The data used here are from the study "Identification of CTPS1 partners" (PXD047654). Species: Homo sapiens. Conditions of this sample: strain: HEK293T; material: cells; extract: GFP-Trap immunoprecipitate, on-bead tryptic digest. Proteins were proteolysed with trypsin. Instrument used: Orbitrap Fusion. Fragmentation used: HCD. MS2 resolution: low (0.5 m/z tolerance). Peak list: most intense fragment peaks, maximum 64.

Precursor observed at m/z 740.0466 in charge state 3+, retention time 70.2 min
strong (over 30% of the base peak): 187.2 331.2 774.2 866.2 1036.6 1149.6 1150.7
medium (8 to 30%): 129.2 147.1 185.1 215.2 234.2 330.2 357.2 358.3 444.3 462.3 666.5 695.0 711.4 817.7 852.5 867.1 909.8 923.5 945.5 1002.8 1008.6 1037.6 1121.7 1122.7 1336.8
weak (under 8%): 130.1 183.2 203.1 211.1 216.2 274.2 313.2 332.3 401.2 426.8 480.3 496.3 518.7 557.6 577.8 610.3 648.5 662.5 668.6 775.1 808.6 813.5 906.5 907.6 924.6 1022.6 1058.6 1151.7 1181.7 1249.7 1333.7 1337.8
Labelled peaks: 147.1 [y1+], 496.3 [y4+], 666.5 [y6+], 907.6 [y8+], 1022.6 [y9+], 1249.7 [y11+], 1336.8 [y12+], 774.2 [y14++], 817.7 [y15++], 866.2 [y16++], 909.8 [y17++], 1002.8 [y19++], 215.2 [b2+], 330.2 [b3+], 401.2 [b4+], 1036.6 [b20++], 129.2 [y1-H2O+], 648.5 [y6-H2O+], 808.6 [y15-H2O++], 187.2 [a2+], 1337.8 [y12+ iso1]
Match: DVDASPSPLSVQDLKGLGYEK
Confidence: 99%
Modifications: none
Chemical formula: C97H156N24O35
Monoisotopic mass: 2217.1165 Da
Precursor error: +0.7 ppm
Bonds covered: 13 of 20
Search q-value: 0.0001
Source protein: SURP and G-patch domain-containing protein 1 (SUGP1, Q8IWZ8)
Species: Homo sapiens
Residues whose order the peaks leave open: D1-V2, P8-L9, V11-Q12, L14-K15, G16-L17, G18-E20